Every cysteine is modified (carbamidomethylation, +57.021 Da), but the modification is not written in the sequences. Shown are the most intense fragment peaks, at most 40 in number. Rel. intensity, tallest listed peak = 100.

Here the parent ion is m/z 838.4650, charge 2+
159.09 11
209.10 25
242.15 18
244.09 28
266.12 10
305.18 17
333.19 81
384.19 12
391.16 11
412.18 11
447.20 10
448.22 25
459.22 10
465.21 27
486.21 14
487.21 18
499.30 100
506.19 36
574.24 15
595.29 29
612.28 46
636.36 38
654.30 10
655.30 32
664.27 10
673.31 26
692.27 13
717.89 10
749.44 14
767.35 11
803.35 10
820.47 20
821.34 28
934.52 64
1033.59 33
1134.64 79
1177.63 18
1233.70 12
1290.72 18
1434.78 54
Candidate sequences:
* LQGSGVTVNALHPGVAR: very high, 99%
PTMs: none | Elemental formula: C72H122N24O22 | Precursor mass error: -0.7 ppm | Cleavages seen: 10 of 16 | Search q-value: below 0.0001 | Source protein: Retinol dehydrogenase 13 (RDH13, Q8NBN7) | Organism: Homo sapiens
Matched peaks:
242.15,b2
499.30,y5
636.36,y6
717.89,y15++
749.44,y7
820.47,y8
934.52,y9
1033.59,y10
1134.64,y11
1177.63,b12
1233.70,y12
1290.72,y13
1434.78,y15

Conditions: organism=Homo sapiens. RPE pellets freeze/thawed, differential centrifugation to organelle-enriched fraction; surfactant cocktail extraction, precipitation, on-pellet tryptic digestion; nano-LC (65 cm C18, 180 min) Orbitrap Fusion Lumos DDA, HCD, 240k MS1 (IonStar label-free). The sample: material: retinal pigment epithelium, organelle-enriched fraction; clinical group: early AMD (Minnesota Grading System stage 2). Enzyme used for proteolysis: trypsin. Data were collected on Orbitrap Fusion Lumos.